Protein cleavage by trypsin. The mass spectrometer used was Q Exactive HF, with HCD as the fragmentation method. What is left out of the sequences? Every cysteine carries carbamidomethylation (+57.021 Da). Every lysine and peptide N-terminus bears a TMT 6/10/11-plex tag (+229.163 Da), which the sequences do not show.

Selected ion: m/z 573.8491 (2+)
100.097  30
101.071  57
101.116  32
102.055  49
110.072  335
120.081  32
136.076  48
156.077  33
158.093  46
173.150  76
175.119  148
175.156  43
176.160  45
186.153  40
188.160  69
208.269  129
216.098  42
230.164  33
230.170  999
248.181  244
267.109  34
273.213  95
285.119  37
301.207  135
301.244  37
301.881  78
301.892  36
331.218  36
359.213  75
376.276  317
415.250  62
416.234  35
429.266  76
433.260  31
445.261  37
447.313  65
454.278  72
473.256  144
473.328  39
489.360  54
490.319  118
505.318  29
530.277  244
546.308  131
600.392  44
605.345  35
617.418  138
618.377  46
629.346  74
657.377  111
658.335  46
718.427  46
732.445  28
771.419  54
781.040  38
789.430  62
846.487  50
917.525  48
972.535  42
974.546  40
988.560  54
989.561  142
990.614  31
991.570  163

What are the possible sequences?
AQIN(deam)GGK - 0.99

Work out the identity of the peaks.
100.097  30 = ?
101.071  57 = immonium Q
101.116  32 = ?
102.055  49 = ?
110.072  335 = ?
120.081  32 = ?
136.076  48 = ?
156.077  33 = ?
158.093  46 = ?
173.150  76 = ?
175.119  148 = ?
175.156  43 = ?
176.160  45 = ?
186.153  40 = ?
188.160  69 = ?
208.269  129 = ?
216.098  42 = ?
230.164  33 = ?
230.170  999 = tag ion
248.181  244 = ?
267.109  34 = ?
273.213  95 = a1+
285.119  37 = ?
301.207  135 = b1+
301.244  37 = ?
301.881  78 = ?
301.892  36 = ?
331.218  36 = ?
359.213  75 = ?
376.276  317 = y1+
415.250  62 = ?
416.234  35 = ?
429.266  76 = b2+
433.260  31 = ?
445.261  37 = ?
447.313  65 = ?
454.278  72 = ?
473.256  144 = ?
473.328  39 = ?
489.360  54 = ?
490.319  118 = y3+
505.318  29 = ?
530.277  244 = ?
546.308  131 = ?
600.392  44 = ?
605.345  35 = y4+
617.418  138 = ?
618.377  46 = ?
629.346  74 = ?
657.377  111 = b4+
658.335  46 = ?
718.427  46 = y5+
732.445  28 = ?
771.419  54 = b6+
781.040  38 = ?
789.430  62 = ?
846.487  50 = y6+
917.525  48 = ?
972.535  42 = ?
974.546  40 = ?
988.560  54 = ?
989.561  142 = ?
990.614  31 = ?
991.570  163 = ?